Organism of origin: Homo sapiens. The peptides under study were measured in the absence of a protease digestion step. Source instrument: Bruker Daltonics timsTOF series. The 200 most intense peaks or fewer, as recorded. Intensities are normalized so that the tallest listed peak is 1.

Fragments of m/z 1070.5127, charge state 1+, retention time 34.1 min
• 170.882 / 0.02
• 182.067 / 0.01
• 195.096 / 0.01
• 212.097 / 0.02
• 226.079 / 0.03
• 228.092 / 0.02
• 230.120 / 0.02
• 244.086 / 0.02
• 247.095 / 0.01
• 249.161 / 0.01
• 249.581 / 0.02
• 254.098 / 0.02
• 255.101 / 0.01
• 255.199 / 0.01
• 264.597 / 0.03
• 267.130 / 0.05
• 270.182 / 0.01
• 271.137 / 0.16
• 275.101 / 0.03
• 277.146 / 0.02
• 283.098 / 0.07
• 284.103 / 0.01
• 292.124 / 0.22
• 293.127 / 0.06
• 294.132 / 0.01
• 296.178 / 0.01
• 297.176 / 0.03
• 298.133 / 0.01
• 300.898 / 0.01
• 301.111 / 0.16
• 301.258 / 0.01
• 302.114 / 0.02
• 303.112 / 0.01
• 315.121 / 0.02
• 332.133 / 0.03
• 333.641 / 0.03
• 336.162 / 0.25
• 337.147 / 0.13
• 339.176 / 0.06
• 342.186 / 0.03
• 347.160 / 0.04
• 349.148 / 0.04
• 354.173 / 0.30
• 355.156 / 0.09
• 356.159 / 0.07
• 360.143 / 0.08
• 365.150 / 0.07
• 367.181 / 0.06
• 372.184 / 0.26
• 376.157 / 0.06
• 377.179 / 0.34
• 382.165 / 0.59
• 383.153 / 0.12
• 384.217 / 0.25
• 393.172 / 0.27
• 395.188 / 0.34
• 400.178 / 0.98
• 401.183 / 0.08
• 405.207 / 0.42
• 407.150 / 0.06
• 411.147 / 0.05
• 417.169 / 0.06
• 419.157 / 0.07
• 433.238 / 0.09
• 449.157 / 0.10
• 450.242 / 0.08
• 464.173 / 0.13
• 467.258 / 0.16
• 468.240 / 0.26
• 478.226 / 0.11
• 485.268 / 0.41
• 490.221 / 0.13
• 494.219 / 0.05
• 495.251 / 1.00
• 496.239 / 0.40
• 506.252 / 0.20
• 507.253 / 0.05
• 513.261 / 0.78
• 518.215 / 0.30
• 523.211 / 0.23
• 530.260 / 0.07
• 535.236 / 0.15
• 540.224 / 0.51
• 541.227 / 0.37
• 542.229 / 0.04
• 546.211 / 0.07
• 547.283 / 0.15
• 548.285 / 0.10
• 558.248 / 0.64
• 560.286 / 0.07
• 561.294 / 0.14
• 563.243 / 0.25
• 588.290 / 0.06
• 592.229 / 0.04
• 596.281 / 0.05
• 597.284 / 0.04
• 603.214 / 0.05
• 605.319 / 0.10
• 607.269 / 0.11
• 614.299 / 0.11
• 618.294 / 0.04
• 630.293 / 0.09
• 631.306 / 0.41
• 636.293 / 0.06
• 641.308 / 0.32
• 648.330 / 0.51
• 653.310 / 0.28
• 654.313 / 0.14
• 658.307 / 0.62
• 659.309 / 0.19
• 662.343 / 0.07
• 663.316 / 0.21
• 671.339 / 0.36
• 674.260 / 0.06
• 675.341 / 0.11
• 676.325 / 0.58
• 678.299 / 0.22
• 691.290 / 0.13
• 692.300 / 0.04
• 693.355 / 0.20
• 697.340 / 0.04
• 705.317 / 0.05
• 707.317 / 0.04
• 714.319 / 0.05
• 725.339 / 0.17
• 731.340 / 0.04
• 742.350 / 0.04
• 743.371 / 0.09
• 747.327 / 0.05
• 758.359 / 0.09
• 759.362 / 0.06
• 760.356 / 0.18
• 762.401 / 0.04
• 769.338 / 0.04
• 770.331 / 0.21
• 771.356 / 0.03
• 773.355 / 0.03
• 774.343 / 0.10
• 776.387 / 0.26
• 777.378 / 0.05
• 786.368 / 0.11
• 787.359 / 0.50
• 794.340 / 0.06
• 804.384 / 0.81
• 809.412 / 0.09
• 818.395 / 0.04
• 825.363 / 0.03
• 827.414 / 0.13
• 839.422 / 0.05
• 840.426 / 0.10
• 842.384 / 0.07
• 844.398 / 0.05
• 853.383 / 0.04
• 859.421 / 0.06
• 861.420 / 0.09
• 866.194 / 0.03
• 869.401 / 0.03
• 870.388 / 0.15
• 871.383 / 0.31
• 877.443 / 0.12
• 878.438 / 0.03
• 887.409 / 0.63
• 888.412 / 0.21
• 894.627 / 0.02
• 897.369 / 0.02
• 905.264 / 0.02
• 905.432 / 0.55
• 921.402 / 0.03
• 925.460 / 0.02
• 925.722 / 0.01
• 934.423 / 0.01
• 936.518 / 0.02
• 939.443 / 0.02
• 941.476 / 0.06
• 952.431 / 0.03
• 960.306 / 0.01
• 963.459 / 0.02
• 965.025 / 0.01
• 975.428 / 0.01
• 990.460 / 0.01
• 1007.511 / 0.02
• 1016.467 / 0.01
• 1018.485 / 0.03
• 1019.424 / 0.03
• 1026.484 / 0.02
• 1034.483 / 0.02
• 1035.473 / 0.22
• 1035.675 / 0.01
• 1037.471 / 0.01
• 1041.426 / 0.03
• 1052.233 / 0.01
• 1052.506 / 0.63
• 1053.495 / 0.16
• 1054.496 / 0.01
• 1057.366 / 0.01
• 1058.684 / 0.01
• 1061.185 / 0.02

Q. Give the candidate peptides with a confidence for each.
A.
1. ENGVIYQTF, secure, 99%

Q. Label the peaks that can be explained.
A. b5-H2O 495.25; b4 400.18; b7 804.38; b5 513.26; y4 558.25; precursor-H2O 1052.51; b8-H2O 887.41; b6-H2O 658.31; b4-H2O 382.17; b6 676.33; b8 905.43; a6 648.33; b7-NH3 787.36; IYQ internal 405.21; a5 485.27; b5-NH3 496.24; y5 671.34; y3 395.19; y3-H2O 377.18; y5-H2O 653.31; YQT internal 393.17; a4 372.18; a7 776.39; NGVI internal 384.22; YQ internal 292.12; b8-H2O isotope 888.41; IYQT internal 506.25; b6-H2O isotope 659.31; precursor-NH3 1053.50; b3 301.11; NGV internal 271.14; y5-H2O isotope 654.31; y7 827.41; a8 877.44; b4-NH3 383.15; b7-H2O 786.37; y7-H2O 809.41; GVIY internal 433.24; b4 isotope 401.18; y8 941.48; YQ internal isotope 293.13; y2 267.13; IYQT internal isotope 507.25; a7 isotope 777.38; a8 isotope 878.44; b3 isotope 302.11; b2 244.09; GVI internal 270.18; b3 2nd isotope 303.11; precursor-NH3 isotope 1054.50; YQ internal 2nd isotope 294.13

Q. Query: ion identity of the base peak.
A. m/z 495.251 is labelled b5-H2O, which refers to the first 5 residues (ENGVI), charge 1+ after loss of water.